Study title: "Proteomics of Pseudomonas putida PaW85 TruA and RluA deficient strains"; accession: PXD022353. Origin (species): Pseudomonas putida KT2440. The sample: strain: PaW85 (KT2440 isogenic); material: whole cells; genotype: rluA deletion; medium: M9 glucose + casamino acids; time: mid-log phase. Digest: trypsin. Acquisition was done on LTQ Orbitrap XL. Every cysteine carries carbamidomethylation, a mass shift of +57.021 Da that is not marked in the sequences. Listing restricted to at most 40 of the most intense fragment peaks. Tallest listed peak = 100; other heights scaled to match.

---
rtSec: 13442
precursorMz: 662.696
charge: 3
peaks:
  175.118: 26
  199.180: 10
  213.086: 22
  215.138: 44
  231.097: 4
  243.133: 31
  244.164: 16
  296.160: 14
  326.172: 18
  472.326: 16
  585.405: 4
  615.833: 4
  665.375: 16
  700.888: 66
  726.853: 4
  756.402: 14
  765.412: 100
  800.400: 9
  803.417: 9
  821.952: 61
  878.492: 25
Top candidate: ETLLEAVEGIKEELKER
Conf.: 99%
Other candidates: nothing close
Modifications: none
Theoretical neutral mass: 1985.0681 Da
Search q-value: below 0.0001
Neutral mass: 1985.066 Da
Order taken from the database: E1-T2, E8-K11, E12-E16
Marked peaks: 175.118 -> y1 | 803.417 -> y6 | 615.833 -> y10(2+) | 665.375 -> y11(2+) | 700.888 -> y12(2+) | 765.412 -> y13(2+) | 821.952 -> y14(2+) | 878.492 -> y15(2+) | 231.097 -> b2 | 756.402 -> b7 | 213.086 -> b2-H2O | 326.172 -> b3-H2O | 215.138 -> internal TL | 243.133 -> internal LE